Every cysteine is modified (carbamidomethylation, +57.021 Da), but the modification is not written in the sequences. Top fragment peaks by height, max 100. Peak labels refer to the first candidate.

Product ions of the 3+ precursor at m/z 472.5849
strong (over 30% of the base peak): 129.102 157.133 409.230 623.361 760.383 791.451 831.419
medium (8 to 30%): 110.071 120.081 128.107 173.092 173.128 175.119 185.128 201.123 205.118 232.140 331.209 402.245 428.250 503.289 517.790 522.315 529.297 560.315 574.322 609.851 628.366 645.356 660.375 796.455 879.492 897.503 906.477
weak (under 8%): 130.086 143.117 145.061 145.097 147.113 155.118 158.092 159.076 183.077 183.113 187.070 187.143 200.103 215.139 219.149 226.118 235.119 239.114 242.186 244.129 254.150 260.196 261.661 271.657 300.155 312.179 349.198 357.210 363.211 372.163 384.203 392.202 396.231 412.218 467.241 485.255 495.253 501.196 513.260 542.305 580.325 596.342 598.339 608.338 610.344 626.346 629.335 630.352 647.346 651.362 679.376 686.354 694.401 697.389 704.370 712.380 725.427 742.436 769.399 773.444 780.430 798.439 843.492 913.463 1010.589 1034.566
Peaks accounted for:
ion	m/z
y1	175.119
y2	232.140
y3	331.209
y4	402.245
y5	503.289
y6	560.315
y7	647.346
y8	704.370
b3	384.203
b4	485.255
b5	598.339
b6	712.380
b7	769.399
b9	913.463
y1-NH3	158.092
y6-H2O	542.305
y6-H2O^2	271.657
y7-H2O	629.335
y8-H2O	686.354
b4-H2O	467.241
b5-H2O	580.325
a2	219.149
Imm-H	110.071
Imm-F	120.081
First choice: FVHTLNGSGTAVGR - 0.99
Modifications: none
Calculated monoisotopic mass: 1414.7317 Da
Precursor mass error: +0.8 ppm
Cleavages seen: 11 of 13
Order taken from the database: F1-H3
Likely also present: LADAANELK (2+, m/z 472.76): y1 147.113, b2 185.128, y2 260.196, b3 300.155, y5 574.322, y6 645.356, y7 760.383, y8 831.419

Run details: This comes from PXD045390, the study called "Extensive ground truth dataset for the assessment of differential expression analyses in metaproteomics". The digestion used trypsin. Recorded with HCD fragmentation (instrument: Orbitrap Exploris 480).